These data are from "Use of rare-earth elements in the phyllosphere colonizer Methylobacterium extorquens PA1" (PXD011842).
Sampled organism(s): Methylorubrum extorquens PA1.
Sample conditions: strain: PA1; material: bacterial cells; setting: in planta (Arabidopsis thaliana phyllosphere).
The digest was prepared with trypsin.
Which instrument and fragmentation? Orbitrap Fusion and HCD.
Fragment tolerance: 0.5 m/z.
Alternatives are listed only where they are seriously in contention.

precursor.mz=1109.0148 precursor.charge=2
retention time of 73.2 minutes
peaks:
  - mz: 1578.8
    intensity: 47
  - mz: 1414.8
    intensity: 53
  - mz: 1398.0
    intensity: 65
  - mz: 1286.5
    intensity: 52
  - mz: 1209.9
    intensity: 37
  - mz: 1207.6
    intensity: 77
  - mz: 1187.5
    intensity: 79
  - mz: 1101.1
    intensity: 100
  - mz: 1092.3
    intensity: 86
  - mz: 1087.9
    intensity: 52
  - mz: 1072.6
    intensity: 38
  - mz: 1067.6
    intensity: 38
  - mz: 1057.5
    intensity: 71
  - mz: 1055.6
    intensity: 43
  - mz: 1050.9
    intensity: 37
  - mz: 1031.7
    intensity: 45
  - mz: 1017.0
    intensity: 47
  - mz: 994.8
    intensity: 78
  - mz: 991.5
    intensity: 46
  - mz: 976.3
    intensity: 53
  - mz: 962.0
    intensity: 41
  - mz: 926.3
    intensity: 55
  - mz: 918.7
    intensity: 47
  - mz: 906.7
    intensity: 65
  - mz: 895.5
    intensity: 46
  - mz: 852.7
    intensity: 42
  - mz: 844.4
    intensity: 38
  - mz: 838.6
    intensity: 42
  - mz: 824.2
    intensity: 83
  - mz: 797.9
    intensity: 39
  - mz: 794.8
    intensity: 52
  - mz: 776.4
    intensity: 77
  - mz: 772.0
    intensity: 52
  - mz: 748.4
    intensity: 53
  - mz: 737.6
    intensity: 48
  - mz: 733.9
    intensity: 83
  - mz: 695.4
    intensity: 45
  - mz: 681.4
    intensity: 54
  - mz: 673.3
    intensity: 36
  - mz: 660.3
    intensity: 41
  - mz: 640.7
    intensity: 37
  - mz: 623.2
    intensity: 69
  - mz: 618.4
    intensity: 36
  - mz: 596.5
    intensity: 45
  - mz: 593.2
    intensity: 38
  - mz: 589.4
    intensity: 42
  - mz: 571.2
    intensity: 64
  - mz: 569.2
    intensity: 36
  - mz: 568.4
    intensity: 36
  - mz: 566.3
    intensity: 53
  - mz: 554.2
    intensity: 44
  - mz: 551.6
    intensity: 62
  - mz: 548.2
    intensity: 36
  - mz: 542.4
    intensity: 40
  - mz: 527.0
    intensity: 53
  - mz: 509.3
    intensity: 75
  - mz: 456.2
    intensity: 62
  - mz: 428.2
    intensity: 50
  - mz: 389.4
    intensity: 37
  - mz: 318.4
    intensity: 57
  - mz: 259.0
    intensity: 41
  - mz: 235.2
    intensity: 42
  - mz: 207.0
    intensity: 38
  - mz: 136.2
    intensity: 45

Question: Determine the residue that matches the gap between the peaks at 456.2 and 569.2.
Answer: The difference is 113.0, which corresponds to leucine or isoleucine (L/I), residue mass 113.1.

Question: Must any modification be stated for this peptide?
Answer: Yes. Mods: carbamidomethylation on C16.

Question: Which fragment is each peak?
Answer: 681.4 (y5) | 844.4 (y6) | 1072.6 (y8) | 1187.5 (y9) | 1286.5 (y10) | 1414.8 (y11) | 456.2 (b4) | 569.2 (b5) | 136.2 (immonium Y)

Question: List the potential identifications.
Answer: NFGHLAYQVDDIYAFC[Carbamidomethyl]QR [99%]

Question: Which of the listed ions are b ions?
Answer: b4 and b5.